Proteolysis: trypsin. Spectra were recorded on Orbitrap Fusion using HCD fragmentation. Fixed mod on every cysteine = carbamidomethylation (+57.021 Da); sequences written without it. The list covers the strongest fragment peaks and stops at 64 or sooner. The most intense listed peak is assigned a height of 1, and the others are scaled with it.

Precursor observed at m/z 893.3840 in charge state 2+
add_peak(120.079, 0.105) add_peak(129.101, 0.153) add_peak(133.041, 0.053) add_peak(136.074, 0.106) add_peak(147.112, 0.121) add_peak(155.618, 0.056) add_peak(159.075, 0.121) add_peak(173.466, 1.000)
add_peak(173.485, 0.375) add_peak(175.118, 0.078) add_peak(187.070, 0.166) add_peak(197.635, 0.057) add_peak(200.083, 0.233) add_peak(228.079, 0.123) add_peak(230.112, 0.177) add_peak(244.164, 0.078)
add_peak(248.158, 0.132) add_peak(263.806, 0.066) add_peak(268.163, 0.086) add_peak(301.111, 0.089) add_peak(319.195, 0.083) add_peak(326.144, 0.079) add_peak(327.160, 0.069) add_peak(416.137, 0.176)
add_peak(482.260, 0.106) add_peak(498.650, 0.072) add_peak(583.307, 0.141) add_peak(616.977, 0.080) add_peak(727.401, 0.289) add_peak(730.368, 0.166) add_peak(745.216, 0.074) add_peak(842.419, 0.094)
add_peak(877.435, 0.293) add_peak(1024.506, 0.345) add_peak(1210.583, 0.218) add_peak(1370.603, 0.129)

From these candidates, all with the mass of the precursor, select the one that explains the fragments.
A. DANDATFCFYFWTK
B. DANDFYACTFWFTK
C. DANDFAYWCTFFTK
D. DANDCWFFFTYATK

It is D, DANDCWFFFTYATK. Looking at matched b and y ions, we get 6 for A, 6 for B, 6 for C and 13 for D.

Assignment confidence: high, 99%
Identified fragments:
y1	147.112
y2	248.158
y3	319.195
y4	482.260
y5	583.307
y6	730.368
y7	877.435
y8	1024.506
y9	1210.583
y10	1370.603
b2	187.070
b3	301.111
b4	416.137
y1-H2O	129.101
b6-NH3	745.216
a2	159.075
immonium F	120.079
immonium C(cam)	133.041
immonium Y	136.074